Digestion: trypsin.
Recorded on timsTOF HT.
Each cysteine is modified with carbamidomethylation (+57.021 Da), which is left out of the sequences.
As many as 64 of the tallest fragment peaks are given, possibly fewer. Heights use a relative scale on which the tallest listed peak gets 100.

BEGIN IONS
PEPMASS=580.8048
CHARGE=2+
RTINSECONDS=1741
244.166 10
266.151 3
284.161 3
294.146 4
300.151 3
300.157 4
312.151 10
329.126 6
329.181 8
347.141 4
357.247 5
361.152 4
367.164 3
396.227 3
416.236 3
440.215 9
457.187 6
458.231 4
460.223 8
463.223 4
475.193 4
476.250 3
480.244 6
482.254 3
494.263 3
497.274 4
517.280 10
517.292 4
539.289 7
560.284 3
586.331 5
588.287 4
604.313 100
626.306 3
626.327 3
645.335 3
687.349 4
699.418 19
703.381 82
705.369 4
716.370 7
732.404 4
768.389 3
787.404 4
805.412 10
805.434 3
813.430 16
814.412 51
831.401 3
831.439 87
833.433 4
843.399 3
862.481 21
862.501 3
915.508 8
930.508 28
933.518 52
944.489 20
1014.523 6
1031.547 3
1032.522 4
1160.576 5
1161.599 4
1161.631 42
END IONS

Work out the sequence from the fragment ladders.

The precursor appears at m/z 580.8048 with charge 2+; its neutral mass is 1159.595 Da.

y-ion ladder, read starting at the C-terminus, from H2O plus a proton (19.018):
y2 244.166: +225.148 = possibly K + P
y3 357.247: +113.081 = L/I
y4 517.280: +160.033 = C(+57.02)
y5 604.313: +87.033 = S
y6 703.381: +99.068 = V
y7 831.439: +128.058 = Q
y8 930.508: +99.069 = V
y9 1031.547: +101.039 = T
What remains between the final y ion and the whole peptide (MH+)? 129.06 = E

Putting the steps together: ETVQVSCL{225.148}. This is not a full sequence. Mass does not tell L from I, so L stands for either.

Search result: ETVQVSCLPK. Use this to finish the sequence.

225.148 = PK (calculated 225.148)
Total: 1159.591 Da calculated, 1159.595 Da from the precursor.

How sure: high
Ions assigned: 244.166 y2; 294.146 y5-17^2+; 329.126 internal VSC-18; 329.181 internal TVQ; 347.141 internal VSC; 357.247 y3; 361.152 internal SCL; 440.215 b4-18; 460.223 internal VSCL; 517.280 y4; 604.313 y5; 703.381 y6; 813.430 y7-18; 814.412 y7-17; 831.439 y7; 930.508 y8; 1014.523 y9-17; 1031.547 y9